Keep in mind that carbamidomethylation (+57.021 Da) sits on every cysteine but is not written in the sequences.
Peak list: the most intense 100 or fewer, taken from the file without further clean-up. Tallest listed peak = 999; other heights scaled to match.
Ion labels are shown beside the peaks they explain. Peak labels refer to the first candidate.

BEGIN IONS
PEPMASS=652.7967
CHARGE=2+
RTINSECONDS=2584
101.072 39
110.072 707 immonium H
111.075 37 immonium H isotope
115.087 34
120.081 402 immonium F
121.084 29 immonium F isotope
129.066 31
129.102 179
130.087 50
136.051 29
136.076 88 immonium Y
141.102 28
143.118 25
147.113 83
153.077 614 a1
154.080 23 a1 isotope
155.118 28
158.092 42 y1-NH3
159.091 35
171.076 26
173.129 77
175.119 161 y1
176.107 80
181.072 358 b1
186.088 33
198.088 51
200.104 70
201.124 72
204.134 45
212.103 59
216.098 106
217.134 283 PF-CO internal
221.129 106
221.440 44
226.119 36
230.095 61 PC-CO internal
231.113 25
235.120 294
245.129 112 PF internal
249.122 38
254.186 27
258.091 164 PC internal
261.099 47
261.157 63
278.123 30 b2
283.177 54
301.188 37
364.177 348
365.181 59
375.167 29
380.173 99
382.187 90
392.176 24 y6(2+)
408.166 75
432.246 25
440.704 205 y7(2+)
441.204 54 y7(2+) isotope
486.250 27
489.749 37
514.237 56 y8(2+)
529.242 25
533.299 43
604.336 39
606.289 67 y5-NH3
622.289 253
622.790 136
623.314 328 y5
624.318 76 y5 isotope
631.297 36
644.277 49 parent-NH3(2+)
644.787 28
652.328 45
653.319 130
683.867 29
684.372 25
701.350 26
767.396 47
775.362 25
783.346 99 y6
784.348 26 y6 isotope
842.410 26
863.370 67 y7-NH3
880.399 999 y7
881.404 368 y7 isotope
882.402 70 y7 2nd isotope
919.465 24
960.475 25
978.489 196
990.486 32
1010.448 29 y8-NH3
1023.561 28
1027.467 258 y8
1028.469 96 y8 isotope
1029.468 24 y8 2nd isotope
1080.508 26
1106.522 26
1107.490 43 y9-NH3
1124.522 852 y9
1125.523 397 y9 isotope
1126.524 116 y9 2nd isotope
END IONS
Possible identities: {"[Carbamyl]-HPFPCPTSYR": 0.99}
PTMs: carbamylation on the N-terminus
Formula: C58H81N17O16S
Calculated monoisotopic mass: 1303.5768 Da
Explained intensity: 65%
Protein: NADPH--cytochrome P450 reductase (POR, P16435)
Species: Homo sapiens
Precursor neutral mass: 1303.579 Da

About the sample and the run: Species: Homo sapiens. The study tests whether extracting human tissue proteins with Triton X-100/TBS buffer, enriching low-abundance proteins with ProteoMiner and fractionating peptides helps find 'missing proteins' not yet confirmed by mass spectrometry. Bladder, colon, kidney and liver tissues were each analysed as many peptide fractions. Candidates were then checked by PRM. The sample: material: liver tissue; method: LC-MS/MS, Q Exactive HF. The peptides come from proteins digested with trypsin. The fragments were produced by HCD.